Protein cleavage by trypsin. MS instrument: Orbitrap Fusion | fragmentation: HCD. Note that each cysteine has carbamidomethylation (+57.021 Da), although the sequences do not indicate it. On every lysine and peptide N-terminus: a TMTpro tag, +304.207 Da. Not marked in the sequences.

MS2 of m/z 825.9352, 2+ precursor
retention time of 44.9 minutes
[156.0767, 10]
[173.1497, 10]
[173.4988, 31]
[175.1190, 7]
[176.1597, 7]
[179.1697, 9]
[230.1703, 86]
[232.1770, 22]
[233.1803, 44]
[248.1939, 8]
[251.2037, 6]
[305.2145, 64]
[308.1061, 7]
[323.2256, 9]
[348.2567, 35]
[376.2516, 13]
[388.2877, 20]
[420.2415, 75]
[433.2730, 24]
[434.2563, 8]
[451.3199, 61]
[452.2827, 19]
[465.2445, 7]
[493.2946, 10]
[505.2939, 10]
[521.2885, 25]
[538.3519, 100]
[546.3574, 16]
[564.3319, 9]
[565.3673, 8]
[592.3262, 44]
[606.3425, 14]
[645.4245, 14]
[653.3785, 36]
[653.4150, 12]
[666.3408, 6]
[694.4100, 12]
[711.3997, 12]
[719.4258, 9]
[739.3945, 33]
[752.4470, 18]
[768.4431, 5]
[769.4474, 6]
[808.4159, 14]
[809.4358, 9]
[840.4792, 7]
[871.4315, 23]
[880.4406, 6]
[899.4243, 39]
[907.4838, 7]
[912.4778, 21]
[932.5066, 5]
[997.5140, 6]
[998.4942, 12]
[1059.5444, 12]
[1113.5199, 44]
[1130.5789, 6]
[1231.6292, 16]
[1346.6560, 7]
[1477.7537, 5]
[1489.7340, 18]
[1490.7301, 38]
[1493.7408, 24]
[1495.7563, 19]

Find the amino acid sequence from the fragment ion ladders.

The precursor is at m/z 825.9352, its charge is 2+, and its neutral mass is 1649.856 Da.

From a start of water plus a proton (19.018), the y ions read from the C-terminal end:
y1 451.3199: +432.3021 = K(+304.21)
y2 538.3519: +87.0320 = S
y3 653.3785: +115.0266 = D
y4 752.4470: +99.0685 = V
y5 912.4778: +160.0308 = C(+57.02)
y6 1059.5444: +147.0666 = F
y7 1130.5789: +71.0345 = A
y8 1231.6292: +101.0503 = T
Mass difference, last y ion to MH+: 419.23 = D with the terminal +304.21

The b ions, taken from the N-terminus, build up from a proton (1.007):
b1 420.2415: +419.2342 = D with the terminal +304.21
b2 521.2885: +101.0470 = T
b3 592.3262: +71.0377 = A
b4 739.3945: +147.0683 = F
b5 899.4243: +160.0298 = C(+57.02)
b6 998.4942: +99.0699 = V
b7 1113.5199: +115.0257 = D
Gap between the last b ion and the whole peptide (MH+, less water): 519.33 = a gap, perhaps K(+304.21) + S

The matching peptide is DTAFCVDSK; 1649.858 Da is its calculated mass.

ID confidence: 0.99
Identified fragments: 451.3199 (y1); 538.3519 (y2); 653.3785 (y3); 752.4470 (y4); 912.4778 (y5); 1059.5444 (y6); 1130.5789 (y7); 1231.6292 (y8); 420.2415 (b1); 521.2885 (b2); 592.3262 (b3); 739.3945 (b4); 899.4243 (b5); 998.4942 (b6); 1113.5199 (b7); 493.2946 (a2); 564.3319 (a3); 711.3997 (a4); 871.4315 (a5); 308.1061 (int FC); 305.2145 (tag ion)